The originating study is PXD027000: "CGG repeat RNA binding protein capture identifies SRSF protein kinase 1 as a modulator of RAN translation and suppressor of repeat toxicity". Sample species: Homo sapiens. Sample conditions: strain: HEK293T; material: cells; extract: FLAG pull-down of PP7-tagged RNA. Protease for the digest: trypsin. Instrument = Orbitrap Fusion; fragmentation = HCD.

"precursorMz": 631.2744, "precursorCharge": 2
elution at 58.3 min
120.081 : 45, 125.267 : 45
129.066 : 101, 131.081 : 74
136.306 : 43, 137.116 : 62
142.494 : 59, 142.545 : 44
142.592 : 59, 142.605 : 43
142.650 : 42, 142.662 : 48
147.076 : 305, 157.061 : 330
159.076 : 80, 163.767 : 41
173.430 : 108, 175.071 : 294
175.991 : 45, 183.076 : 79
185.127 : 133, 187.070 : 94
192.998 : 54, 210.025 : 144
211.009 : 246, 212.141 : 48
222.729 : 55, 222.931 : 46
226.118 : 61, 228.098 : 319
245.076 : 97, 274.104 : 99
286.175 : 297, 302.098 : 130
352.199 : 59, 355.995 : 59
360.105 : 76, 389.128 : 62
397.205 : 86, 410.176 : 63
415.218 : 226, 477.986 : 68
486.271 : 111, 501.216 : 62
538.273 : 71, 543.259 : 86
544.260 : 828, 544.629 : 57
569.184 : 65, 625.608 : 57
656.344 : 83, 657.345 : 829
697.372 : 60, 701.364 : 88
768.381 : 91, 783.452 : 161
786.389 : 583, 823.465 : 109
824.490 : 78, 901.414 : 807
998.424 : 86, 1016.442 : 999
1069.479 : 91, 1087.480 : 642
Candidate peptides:
1) SSADDEIEETR[+10.0083] (confidence 0.99)
Mods: a heavy SILAC label on R11
Precursor mass error: -0.2 ppm
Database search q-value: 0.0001
Protein match: Nuclear speckle splicing regulatory protein 1 (NSRP1, Q9H0G5)
Protein positions: 254-264
Species: Homo sapiens
Neutral mass: 1260.534 Da
Interpreted peaks: 131.08: internal-SA-CO; 147.08: a2; 157.06: b2-H2O; 159.08: internal-SA; 175.07: b2; 185.13: y1; 187.07: internal-AD; 228.10: b3-H2O; 245.08: internal-DE; 274.10: internal-SAD; 286.18: y2; 302.10: internal-ADD; 360.11: internal-DDE; 389.13: internal-SADD; 397.21: y3-H2O; 415.22: y3; 501.22: internal-EIEE; 544.26: y4; 657.35: y5; 768.38: y6-H2O; 786.39: y6; 901.41: y7; 998.42: y8-H2O; 1016.44: y8; 1087.48: y9